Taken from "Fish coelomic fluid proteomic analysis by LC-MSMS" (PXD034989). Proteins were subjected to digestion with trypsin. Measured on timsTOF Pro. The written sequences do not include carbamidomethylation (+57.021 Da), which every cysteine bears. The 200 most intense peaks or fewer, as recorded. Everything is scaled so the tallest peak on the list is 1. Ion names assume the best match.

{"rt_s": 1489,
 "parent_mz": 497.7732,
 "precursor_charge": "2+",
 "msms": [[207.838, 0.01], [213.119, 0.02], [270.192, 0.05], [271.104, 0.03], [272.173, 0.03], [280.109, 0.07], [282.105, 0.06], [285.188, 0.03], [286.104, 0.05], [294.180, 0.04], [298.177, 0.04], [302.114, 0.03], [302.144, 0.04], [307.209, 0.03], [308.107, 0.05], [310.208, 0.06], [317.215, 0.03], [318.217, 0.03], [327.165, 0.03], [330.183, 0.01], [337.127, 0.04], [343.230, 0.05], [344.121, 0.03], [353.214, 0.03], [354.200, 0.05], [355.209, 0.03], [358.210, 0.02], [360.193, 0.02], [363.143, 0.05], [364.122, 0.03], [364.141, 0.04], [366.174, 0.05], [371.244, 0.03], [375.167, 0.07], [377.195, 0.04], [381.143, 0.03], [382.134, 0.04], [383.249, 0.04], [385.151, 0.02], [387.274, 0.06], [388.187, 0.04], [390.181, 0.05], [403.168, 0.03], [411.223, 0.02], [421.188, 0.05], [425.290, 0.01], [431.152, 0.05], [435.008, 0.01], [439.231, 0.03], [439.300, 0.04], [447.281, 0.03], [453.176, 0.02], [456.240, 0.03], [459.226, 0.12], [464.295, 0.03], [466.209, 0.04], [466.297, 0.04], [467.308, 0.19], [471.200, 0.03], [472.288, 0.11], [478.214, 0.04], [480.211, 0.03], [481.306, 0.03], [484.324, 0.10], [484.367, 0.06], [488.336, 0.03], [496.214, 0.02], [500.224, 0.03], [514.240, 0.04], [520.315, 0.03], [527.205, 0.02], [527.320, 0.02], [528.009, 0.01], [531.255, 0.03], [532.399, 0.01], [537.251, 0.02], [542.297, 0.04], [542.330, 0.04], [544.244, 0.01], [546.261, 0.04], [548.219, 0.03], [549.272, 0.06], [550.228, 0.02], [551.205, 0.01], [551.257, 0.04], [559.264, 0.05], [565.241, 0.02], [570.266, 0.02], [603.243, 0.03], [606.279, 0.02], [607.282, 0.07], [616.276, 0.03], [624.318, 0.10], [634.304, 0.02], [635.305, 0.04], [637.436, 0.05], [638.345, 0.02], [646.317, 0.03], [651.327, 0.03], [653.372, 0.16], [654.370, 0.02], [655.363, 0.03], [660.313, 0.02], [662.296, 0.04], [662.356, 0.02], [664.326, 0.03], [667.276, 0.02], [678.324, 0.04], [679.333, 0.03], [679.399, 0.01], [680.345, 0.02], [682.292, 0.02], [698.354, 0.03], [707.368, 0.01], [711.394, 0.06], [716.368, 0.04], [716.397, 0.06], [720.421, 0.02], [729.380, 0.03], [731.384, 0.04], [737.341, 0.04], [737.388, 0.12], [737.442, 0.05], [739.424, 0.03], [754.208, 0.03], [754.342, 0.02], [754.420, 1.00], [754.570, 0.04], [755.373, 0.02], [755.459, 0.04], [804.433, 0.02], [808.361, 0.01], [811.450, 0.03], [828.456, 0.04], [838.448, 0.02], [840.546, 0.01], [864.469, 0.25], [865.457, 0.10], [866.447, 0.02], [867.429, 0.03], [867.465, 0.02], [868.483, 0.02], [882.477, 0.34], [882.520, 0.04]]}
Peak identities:
- y3 +LGK, 317.215
- y4 +F, 464.295
- y5 +C, 624.318
- y6 +I, 737.388
- y7 +E, 866.447
- b4, 531.255
- b5 +F, 678.324
- y5-NH3, 607.282
- b3-H2O, 353.214
- b3-NH3, 354.200
- b4-NH3, 514.240
- b5-H2O, 660.313
- a3, 343.230
- b5 iso1, 679.333
Assignment: KEICFLGK
Probability: 0.45
Runners-up: KELCFLGK [0.45]
I/L variants: identical fragment masses.